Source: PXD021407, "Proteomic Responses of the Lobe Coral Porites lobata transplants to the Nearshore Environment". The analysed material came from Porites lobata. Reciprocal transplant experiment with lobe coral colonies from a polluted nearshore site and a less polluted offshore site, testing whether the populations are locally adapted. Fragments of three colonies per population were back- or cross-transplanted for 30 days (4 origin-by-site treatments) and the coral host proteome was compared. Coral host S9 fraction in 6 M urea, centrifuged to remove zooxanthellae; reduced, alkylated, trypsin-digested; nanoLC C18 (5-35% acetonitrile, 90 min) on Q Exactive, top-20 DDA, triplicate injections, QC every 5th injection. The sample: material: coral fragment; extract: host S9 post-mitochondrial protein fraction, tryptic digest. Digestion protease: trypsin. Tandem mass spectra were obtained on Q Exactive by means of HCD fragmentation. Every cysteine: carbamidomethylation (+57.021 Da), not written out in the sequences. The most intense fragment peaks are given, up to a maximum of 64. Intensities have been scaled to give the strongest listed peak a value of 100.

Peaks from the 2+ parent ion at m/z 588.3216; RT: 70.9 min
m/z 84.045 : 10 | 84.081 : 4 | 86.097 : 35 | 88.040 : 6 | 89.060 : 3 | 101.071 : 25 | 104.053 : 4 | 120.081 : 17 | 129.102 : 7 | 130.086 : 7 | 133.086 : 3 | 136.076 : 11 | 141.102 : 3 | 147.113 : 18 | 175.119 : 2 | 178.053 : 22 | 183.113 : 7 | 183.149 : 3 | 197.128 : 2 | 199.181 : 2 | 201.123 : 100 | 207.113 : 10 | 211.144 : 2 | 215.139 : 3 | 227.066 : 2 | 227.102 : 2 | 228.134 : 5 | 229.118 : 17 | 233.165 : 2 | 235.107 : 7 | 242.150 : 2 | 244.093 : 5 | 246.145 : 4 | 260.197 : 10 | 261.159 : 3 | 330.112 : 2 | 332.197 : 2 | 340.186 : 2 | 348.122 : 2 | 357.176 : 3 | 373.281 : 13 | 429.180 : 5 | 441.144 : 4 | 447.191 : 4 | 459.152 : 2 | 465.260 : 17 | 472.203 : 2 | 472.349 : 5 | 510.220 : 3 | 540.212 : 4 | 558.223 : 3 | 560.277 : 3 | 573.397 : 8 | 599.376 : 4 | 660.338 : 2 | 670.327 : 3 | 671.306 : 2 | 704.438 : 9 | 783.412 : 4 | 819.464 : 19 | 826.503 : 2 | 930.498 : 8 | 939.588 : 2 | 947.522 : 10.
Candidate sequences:
  DLQDMTVLLK (confidence 99%)
Explained intensity: 69%; Backbone bonds with an ion: 8 of 9; From protein: Aconitate hydratase, mitochondrial (PLOB_00005574, A0ABN8QEL7); Observed mass: 1174.629 Da
Peak labels:
201.123 → a2
86.097 → imm L/I
101.071 → imm Q
819.464 → y7
147.113 → y1
229.118 → b2
465.260 → y8-H2O²⁺
373.281 → y3
260.197 → y2
947.522 → y8
84.045 → imm Q-NH3
704.438 → y6
930.498 → y8-NH3
573.397 → y5
130.086 → y1-NH3
129.102 → y1-H2O
88.040 → a1
472.349 → y4
244.093 → int. QD
104.053 → imm M
447.191 → int. DMTV
84.081 → imm K-NH3
357.176 → b3
242.150 → int. LQ
348.122 → int. DMT
330.112 → int. DMT-H2O
472.203 → b4